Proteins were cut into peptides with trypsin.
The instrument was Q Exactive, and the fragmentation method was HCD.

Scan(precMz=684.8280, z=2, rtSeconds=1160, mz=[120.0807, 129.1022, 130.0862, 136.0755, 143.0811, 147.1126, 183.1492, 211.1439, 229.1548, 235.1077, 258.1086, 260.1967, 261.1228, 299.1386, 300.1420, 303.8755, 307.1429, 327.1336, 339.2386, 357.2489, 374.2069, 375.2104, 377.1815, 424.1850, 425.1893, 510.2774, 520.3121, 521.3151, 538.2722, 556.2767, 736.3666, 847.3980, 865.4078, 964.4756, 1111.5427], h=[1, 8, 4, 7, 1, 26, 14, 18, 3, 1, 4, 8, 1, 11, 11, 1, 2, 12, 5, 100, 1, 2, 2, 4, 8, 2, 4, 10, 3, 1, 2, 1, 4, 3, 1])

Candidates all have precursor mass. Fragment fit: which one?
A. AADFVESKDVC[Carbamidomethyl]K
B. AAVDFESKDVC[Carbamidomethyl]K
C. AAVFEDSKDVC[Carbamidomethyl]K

The answer is AADFVESKDVC[Carbamidomethyl]K, option A. Matched b and y ions per candidate: 9 for A, 5 for B and 4 for C.

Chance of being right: 99%
Assigned peaks: 147.1126 = y1, 129.1022 = y1-H2O, 130.0862 = y1-NH3, 865.4078 = y7, 258.1086 = b3, 964.4756 = y8, 736.3666 = y6, 307.1429 = y2, 1111.5427 = y9, 143.0811 = b2, 120.0807 = imm F, 556.2767 = y9++, 847.3980 = y7-H2O